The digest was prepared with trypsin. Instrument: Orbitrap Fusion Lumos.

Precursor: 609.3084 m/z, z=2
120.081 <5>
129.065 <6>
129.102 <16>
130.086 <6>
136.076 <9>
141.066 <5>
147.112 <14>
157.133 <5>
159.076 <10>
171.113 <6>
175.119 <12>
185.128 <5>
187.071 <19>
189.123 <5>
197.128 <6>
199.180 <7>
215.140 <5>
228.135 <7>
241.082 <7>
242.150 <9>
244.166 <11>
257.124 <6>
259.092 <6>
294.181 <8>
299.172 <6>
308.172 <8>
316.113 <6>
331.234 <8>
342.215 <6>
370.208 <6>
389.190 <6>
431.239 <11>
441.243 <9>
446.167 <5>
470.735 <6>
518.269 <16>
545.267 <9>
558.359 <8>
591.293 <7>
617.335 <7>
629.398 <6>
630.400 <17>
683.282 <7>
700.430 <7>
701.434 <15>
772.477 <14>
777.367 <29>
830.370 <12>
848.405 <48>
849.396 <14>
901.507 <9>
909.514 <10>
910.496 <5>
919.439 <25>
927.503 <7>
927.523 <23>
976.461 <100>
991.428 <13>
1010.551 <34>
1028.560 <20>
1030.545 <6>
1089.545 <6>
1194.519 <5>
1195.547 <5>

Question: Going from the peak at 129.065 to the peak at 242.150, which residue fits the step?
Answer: Observed difference: 113.085. Matching residue: leucine or isoleucine (L/I). Residue mass: 113.084.

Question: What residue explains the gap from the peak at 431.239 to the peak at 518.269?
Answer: With a residue mass of 87.032, serine (S) matches the gap of 87.030.

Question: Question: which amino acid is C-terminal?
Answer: That is lysine (K).

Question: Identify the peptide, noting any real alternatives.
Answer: GALGAAC[+57.0215]VSHFK, confident, 99%

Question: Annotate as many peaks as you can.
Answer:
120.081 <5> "imm F"
129.065 <6> "b2"
129.102 <16> "y1-18"
130.086 <6> "y1-17"
136.076 <9> "none"
141.066 <5> "none"
147.112 <14> "y1"
157.133 <5> "int(AL-28)"
159.076 <10> "none"
171.113 <6> "int(LG)"
175.119 <12> "none"
185.128 <5> "int(AL)"
187.071 <19> "none"
189.123 <5> "none"
197.128 <6> "none"
199.180 <7> "none"
215.140 <5> "none"
228.135 <7> "none"
241.082 <7> "none"
242.150 <9> "b3"
244.166 <11> "none"
257.124 <6> "none"
259.092 <6> "none"
294.181 <8> "y2"
299.172 <6> "b4"
308.172 <8> "none"
316.113 <6> "none"
331.234 <8> "none"
342.215 <6> "a5"
370.208 <6> "b5"
389.190 <6> "y6^2"
431.239 <11> "y3"
441.243 <9> "b6"
446.167 <5> "none"
470.735 <6> "none"
518.269 <16> "y4"
545.267 <9> "none"
558.359 <8> "none"
591.293 <7> "none"
617.335 <7> "y5"
629.398 <6> "none"
630.400 <17> "none"
683.282 <7> "none"
700.430 <7> "none"
701.434 <15> "none"
772.477 <14> "none"
777.367 <29> "y6"
830.370 <12> "none"
848.405 <48> "y7"
849.396 <14> "none"
901.507 <9> "none"
909.514 <10> "none"
910.496 <5> "none"
919.439 <25> "y8"
927.503 <7> "none"
927.523 <23> "none"
976.461 <100> "y9"
991.428 <13> "none"
1010.551 <34> "none"
1028.560 <20> "none"
1030.545 <6> "none"
1089.545 <6> "y10"
1194.519 <5> "none"
1195.547 <5> "none"

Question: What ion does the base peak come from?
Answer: m/z 976.461, ion y9, the last 9 residues (GAACVSHFK), charge 1+.

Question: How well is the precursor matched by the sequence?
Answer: The error is 0.0 ppm, given a calculated m/z of 609.3084.